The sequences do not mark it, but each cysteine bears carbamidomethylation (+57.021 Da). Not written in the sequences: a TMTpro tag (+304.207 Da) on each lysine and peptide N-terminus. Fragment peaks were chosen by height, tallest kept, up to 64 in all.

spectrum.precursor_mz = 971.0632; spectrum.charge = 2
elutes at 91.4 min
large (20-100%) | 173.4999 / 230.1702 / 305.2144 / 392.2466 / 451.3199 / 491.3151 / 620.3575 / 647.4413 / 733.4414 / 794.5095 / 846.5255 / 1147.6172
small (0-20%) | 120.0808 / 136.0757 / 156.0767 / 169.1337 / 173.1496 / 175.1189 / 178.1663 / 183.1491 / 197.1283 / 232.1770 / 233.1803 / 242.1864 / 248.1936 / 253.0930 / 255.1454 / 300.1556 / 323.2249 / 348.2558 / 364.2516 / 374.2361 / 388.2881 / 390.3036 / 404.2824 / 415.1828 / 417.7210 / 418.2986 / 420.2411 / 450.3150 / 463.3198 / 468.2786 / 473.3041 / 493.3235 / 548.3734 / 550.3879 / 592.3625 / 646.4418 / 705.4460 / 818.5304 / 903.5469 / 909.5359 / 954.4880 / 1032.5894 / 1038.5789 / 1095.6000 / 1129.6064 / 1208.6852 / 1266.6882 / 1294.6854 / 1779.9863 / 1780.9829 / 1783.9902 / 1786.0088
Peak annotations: immonium F = 120.0808, int(PV-CO) = 169.1337, int(PV) = 197.1283, int(LGE) = 300.1556, intact tag = 305.2144, a1 = 364.2516, b1 = 392.2466, int(LGED) = 415.1828, y1 = 451.3199, a2 = 463.3198, b2-H2O = 473.3041, b2 = 491.3151, y2 = 550.3879, a3 = 592.3625, b3 = 620.3575, y3 = 647.4413, a4 = 705.4460, b4 = 733.4414, y4 = 794.5095, a5 = 818.5304, b5 = 846.5255, b6 = 903.5469, y5 = 909.5359, b7 = 1032.5894, y6 = 1038.5789, y7 = 1095.6000, b8-H2O = 1129.6064, b8 = 1147.6172, y8 = 1208.6852, a9 = 1266.6882, b9 = 1294.6854
Suggested sequence: SVELLGEDFPVK (confidence 99%)
Explained intensity: 73%; Backbone bonds with an ion: 11 of 11; Measured neutral mass: 1940.112 Da

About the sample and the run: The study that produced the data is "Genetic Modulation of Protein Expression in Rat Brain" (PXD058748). This one is from Rattus norvegicus. Sample details: material: whole brain. The enzyme used for digestion was trypsin. The spectra come from Orbitrap Fusion, and fragmentation was by HCD.